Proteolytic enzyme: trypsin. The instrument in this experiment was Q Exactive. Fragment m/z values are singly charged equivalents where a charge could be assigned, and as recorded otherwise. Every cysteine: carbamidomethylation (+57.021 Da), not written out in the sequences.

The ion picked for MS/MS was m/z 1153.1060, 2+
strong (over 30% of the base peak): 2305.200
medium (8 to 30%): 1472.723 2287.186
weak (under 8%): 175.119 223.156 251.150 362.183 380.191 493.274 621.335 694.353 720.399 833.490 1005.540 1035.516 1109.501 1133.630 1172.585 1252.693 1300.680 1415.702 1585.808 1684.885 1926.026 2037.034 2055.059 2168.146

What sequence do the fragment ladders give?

The neutral mass calculated from the precursor m/z 1153.1060 and charge 2+ is 2304.197 Da.

The y-ion series, read from the C-terminus, with a start of 19.018 (water plus a proton):
y1 175.119: +156.101 = R
y? 694.353: +519.234 = a gap of unknown composition
y? 1035.516: +341.163 = a gap of unknown composition
y? 1172.585: +137.069 = H
y? 1300.680: +128.095 = K
y? 1415.702: +115.022 = D
y? 1472.723: +57.021 = G
y? 1585.808: +113.085 = L/I
y? 1684.885: +99.077 = V
y? 1926.026: +241.141 = a gap that could be L/I + Q
y? 2055.059: +129.033 = E
y? 2168.146: +113.087 = L/I
From the final y ion to the full peptide (MH+): 137.06 = H

We read the b series from the N-terminus, starting from a proton (1.007):
b2 251.150: +250.143 = a gap that could be H + L/I
b3 380.191: +129.041 = E
b4 493.274: +113.083 = L/I
b5 621.335: +128.061 = Q
b6 720.399: +99.064 = V
b7 833.490: +113.091 = L/I
b9 1005.540: +172.050 = a gap that could be D + G
b10 1133.630: +128.090 = K

The steps fix HLELQVLGDKH<gap 341.163><gap 519.234>R, where a mass stands for residues that they leave open. Leu and Ile weigh the same, so both are written L.

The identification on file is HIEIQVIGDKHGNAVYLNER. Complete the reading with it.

- GNAV: calculated 341.170, observed 341.163
- YLNE: calculated 519.233, observed 519.234
Calculated mass 2304.197 Da; observed 2304.197 Da.

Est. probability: 99%
Peak annotations: 175.119 -> y1, 223.156 -> a2, 251.150 -> b2, 362.183 -> b3-18, 380.191 -> b3, 493.274 -> b4, 621.335 -> b5, 694.353 -> y5, 720.399 -> b6, 833.490 -> b7, 1005.540 -> b9, 1035.516 -> y9, 1133.630 -> b10, 1172.585 -> y10, 1252.693 -> b11-18, 1300.680 -> y11, 1415.702 -> y12, 1472.723 -> y13, 1585.808 -> y14, 1684.885 -> y15, 1926.026 -> y17, 2037.034 -> y18-18, 2055.059 -> y18, 2168.146 -> y19, 2305.200 -> precursor